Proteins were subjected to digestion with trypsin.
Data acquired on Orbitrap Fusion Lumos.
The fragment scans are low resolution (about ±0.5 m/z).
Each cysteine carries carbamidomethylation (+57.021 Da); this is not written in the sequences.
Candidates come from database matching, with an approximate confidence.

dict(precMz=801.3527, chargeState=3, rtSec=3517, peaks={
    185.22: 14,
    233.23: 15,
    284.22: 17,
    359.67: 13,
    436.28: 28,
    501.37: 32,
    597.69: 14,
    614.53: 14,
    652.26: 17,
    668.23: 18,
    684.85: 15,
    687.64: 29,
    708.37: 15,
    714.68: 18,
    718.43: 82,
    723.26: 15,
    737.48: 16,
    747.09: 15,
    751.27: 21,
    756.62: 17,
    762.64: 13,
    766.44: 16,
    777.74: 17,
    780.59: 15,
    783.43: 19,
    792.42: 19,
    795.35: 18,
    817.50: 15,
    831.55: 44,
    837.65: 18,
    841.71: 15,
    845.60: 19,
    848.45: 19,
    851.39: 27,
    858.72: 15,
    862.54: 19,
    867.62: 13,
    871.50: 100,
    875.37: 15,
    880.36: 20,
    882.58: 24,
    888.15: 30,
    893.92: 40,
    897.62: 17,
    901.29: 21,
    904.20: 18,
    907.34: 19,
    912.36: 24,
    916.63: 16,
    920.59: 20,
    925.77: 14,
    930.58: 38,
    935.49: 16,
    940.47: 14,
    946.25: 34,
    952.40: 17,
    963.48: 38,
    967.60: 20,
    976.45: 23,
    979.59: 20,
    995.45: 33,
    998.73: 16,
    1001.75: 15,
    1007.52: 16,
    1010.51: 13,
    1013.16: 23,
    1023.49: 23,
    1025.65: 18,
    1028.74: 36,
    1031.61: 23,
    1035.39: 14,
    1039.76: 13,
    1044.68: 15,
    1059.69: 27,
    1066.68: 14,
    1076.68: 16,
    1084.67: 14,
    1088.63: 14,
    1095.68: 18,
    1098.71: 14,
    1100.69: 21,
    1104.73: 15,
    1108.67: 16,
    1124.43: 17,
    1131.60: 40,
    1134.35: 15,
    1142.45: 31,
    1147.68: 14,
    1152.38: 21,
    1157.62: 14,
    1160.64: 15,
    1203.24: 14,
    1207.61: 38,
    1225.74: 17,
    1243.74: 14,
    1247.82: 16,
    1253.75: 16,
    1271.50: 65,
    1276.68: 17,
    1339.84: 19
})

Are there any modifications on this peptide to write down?
Affirmative: oxidation on M3.

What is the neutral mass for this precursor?
The m/z less the proton mass (1.00728), all multiplied by 3, is 2401.036 Da.

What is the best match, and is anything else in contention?
* GFM(ox)YHVEDFEPYPCLPAEGK (prob. 0.98)

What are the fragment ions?
436.28: y8++ | 501.37: y5 | 614.53: y6 | 652.26: b5 | 684.85: b11++ | 766.44: b12++ | 871.50: y8 | 880.36: b7 | 995.45: b8 | 1131.60: y10 | 1142.45: b9 | 1271.50: b10

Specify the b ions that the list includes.
b5, b7, b8, b9, b10, b11 and b12.

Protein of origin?
Alpha-2-macroglobulin-like protein 1 isoform X1 (LOC110069780, A0ABM5FQT1), residues 641 to 660.

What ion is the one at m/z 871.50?
m/z 871.50: y8, the last 8 residues (PCLPAEGK), charge 1+.

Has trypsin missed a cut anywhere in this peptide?
The peptide contains none.